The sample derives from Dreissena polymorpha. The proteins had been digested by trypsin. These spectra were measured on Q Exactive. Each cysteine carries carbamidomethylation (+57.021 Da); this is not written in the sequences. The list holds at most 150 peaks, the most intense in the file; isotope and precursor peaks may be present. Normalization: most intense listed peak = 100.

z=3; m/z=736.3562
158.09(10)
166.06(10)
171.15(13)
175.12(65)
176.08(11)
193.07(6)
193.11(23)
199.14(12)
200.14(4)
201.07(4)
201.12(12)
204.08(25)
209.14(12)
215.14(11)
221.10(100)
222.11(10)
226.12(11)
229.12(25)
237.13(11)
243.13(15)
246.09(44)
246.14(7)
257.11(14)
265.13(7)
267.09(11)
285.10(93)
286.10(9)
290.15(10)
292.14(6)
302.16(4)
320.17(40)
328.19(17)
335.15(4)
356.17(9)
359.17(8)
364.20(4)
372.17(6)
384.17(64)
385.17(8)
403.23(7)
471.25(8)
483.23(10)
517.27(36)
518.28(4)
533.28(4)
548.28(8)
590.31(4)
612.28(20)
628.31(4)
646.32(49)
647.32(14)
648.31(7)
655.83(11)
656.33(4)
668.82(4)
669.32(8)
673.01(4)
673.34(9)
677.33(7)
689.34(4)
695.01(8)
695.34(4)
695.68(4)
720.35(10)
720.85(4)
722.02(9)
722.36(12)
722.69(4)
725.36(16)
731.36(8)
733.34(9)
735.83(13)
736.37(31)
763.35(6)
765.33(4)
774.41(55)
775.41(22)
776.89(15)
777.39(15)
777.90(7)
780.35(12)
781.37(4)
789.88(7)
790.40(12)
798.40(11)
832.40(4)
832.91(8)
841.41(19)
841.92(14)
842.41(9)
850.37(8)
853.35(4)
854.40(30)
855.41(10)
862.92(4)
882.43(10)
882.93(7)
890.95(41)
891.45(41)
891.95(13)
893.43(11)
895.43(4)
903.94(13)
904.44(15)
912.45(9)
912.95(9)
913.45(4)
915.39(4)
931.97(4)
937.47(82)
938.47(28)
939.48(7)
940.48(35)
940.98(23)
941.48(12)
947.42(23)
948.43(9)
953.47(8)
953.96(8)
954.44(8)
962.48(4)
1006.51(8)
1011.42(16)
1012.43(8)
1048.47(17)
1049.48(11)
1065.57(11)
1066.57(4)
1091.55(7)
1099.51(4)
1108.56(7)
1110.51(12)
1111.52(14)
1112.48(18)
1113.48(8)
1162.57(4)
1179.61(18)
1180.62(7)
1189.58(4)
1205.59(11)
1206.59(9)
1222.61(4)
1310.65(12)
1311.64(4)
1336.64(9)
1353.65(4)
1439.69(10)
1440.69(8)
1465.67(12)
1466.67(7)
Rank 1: unknown
Neutral mass: 2206.047 Da